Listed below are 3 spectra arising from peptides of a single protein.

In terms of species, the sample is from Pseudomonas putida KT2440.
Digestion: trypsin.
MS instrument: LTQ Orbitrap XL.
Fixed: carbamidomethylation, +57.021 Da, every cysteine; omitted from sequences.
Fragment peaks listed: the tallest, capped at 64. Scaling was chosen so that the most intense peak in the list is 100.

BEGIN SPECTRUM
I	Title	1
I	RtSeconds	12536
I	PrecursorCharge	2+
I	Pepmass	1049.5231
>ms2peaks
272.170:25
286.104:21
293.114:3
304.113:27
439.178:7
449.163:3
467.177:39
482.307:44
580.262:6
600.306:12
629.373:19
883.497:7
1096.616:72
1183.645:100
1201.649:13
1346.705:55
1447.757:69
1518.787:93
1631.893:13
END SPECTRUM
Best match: SSEYIATYSPEQLFPIPR (99%)
Labelled peaks:
  272.170 y2
  482.307 y4
  629.373 y5
  1096.616 y9
  1183.645 y10
  1346.705 y11
  1447.757 y12
  1518.787 y13
  1631.893 y14
  304.113 b3
  467.177 b4
  580.262 b5
  286.104 b3-18
  449.163 b4-18
  439.178 a4
  293.114 int. EY

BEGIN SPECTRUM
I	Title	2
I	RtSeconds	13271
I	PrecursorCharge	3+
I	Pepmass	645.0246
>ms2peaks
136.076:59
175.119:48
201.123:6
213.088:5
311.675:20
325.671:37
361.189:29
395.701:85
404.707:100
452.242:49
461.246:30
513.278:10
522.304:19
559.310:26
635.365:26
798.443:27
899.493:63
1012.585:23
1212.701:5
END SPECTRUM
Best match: GRALDHASLLTYLISFR (99%)
Labelled peaks:
  175.119 y1
  522.304 y4
  798.443 y6
  899.493 y7
  1012.585 y8
  1212.701 y10
  513.278 b5
  325.671 b6^2
  361.189 b7^2
  404.707 b8^2
  461.246 b9^2
  395.701 b8-18^2
  452.242 b9-18^2
  559.310 b11-18^2
  201.123 int. SL
  136.076 Imm-Y

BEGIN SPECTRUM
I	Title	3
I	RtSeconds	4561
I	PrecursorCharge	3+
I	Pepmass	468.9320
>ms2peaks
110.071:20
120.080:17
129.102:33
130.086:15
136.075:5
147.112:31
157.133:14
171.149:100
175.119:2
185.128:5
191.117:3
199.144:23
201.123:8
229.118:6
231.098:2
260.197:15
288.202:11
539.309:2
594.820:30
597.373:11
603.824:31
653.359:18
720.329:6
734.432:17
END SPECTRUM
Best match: VVEETLHSHLLK (99%)
Labelled peaks:
  147.112 y1
  260.197 y2
  597.373 y5
  734.432 y6
  539.309 y9^2
  603.824 y10^2
  653.359 y11^2
  199.144 b2
  129.102 y1-18
  130.086 y1-17
  594.820 y10-18^2
  171.149 a2
  201.123 int. VE-28
  229.118 int. VE
  231.098 int. ET
  110.071 Imm-H

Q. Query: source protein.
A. NADPH-dependent 7-cyano-7-deazaguanine reductase (queF, Q88KX9).

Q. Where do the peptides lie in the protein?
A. SSEYIATYSPEQLFPIPR (13-30), VVEETLHSHLLK (170-181), GRALDHASLLTYLISFR (201-217).

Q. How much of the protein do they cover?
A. Coverage = 47/276 residues = 17%.